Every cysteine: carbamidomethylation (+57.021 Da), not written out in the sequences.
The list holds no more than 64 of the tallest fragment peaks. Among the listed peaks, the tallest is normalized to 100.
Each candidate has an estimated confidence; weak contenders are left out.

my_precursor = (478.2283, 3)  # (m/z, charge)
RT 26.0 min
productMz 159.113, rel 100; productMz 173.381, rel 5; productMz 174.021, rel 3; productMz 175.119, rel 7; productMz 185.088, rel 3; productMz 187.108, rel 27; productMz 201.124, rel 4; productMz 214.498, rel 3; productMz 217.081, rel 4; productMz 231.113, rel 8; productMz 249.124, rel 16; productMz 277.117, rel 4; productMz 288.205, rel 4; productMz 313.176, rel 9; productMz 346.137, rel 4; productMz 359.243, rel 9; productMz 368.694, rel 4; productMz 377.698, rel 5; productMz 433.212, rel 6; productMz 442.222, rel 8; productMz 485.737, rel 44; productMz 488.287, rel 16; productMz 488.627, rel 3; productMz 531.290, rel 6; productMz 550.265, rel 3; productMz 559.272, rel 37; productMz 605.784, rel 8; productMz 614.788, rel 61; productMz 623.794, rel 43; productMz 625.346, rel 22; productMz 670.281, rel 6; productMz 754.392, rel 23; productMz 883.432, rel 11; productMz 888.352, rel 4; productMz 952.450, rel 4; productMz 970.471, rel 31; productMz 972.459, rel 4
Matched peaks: 159.113 = a2 | 175.119 = y1 | 187.108 = b2 | 288.205 = y2 | 313.176 = y5++ | 359.243 = y3 | 368.694 = y6-H2O++ | 377.698 = y6++ | 433.212 = y7-H2O++ | 442.222 = y7++ | 485.737 = y8++ | 488.287 = y4 | 550.265 = y9-H2O++ | 559.272 = y9++ | 614.788 = y10-H2O++ | 623.794 = y10++ | 625.346 = y5 | 754.392 = y6 | 883.432 = y7 | 952.450 = y8-H2O | 970.471 = y8
Rank 1: SVEFSEEHEALR
Reliability: 0.99
Runners-up: none
Elemental formula: C61H93N17O23
Error: +0.0 ppm
Intensity explained: 85%
Bonds covered: 10 of 11
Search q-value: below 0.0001
Protein: Acyl-CoA dehydrogenase (mmgC1, A0A0D8FYY9)
Location: 2-13
Species: Ferrimicrobium acidiphilum
Neutral mass: 1431.663 Da
Residues the ladder does not order: S1-V2

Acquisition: The origin of the sample is Ferrimicrobium acidiphilum DSM 19497. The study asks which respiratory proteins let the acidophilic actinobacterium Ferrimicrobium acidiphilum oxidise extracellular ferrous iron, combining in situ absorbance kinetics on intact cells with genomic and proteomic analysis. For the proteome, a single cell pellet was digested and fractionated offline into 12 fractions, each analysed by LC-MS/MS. Sample details: strain: DSM 19497; material: cells. Digestion of the proteins employed trypsin. Instrument: Orbitrap Fusion, HCD.